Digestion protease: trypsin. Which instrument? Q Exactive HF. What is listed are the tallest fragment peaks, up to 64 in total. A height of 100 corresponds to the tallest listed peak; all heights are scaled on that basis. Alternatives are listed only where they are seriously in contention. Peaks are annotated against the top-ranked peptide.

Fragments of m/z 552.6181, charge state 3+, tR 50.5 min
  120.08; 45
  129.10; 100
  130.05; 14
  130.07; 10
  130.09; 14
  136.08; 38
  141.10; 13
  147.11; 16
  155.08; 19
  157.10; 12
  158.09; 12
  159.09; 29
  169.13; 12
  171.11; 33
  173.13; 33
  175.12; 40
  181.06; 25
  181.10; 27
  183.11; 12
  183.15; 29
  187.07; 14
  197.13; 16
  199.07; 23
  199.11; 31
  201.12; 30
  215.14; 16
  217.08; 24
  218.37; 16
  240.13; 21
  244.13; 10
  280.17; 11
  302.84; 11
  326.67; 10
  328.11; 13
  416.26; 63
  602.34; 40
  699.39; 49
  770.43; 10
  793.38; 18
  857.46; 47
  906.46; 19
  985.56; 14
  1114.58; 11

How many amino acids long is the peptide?
The peptide has 15 residues.

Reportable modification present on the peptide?
No, nothing to report.

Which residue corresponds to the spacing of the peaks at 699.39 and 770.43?
A difference of 71.04 is observed; it matches alanine (A), residue mass 71.04.

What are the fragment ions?
175.12 → y1
416.26 → y4
602.34 → y5
699.39 → y6
770.43 → y7
857.46 → y8
985.56 → y9
1114.58 → y10
158.09 → y1-NH3
217.08 → a2
159.09 → imm. W

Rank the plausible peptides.
EDPTVEKSAPWGLAR - confident, 99%